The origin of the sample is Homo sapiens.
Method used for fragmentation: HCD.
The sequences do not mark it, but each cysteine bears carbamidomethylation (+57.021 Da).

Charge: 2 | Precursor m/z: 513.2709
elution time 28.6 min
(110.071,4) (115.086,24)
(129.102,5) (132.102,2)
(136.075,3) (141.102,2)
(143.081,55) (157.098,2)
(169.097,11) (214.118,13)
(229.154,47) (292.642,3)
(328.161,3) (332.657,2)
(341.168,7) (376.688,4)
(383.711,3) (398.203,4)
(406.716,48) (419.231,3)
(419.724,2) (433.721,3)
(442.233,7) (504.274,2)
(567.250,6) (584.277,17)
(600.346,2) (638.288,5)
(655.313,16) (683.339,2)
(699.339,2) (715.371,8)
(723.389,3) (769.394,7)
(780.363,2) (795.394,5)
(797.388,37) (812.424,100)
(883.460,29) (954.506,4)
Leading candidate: AAAPDRTNPL
Posterior probability: 99%
Modifications: none
Elemental formula: C43H72N14O15
Matched intensity: 85%
Protein match: Heat shock 70 kDa protein 12A (HSPA12A, O43301)
Protein's organism: Homo sapiens
Peak annotations: 812.424: y7+; 143.081: b2+; 406.716: y7++; 229.154: y2+; 797.388: b8+; 883.460: y8+; 115.086: a2+; 584.277: int(PDRTN); 214.118: b3+; 169.097: int(AP); 715.371: y6+; 442.233: y8++; 769.394: a8+; 795.394: y7-NH3+; 954.506: y9+; 398.203: y7-NH3++; 433.721: y8-NH3++; 600.346: y5+; 141.102: int(AP-CO); 780.363: b8-NH3+; 132.102: y1+; 683.339: b7+